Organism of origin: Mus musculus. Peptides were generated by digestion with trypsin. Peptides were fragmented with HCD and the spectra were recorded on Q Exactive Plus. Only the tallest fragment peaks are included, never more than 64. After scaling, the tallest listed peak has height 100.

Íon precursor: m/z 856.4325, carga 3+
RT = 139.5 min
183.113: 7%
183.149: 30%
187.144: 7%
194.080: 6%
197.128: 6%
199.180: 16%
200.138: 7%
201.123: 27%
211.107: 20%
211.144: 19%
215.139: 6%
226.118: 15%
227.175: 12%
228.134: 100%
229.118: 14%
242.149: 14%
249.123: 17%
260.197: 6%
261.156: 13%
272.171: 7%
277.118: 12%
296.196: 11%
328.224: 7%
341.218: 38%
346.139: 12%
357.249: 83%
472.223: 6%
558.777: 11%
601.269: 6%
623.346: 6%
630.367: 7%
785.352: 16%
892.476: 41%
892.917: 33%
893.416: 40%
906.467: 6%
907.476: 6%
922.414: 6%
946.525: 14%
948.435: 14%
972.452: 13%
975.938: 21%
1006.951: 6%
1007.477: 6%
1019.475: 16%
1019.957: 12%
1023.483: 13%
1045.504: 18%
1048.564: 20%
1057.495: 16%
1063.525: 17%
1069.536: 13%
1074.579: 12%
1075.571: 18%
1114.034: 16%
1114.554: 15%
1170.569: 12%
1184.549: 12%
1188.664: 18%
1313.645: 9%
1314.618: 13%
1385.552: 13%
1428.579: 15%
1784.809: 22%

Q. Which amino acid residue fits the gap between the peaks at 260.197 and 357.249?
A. The gap amounts to 97.052; the matching residue is proline (P) at residue mass 97.053.

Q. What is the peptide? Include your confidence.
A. VQLLTVEPMDKEDYFEC(+57.02)IPLK (99%)

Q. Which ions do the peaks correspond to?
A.
200.138 a2
211.107 b2-NH3
228.134 b2
260.197 y2
328.224 internal-LLT
341.218 b3
357.249 y3
472.223 internal-PMDK
630.367 y5
892.917 y14++
893.416 y14++ isotope
906.467 y7
907.476 y7 isotope
948.435 y15-H2O++
1006.951 y16++
1057.495 y17++
1069.536 y8
1114.034 y18++
1170.569 y19++
1184.549 y9
1784.809 y14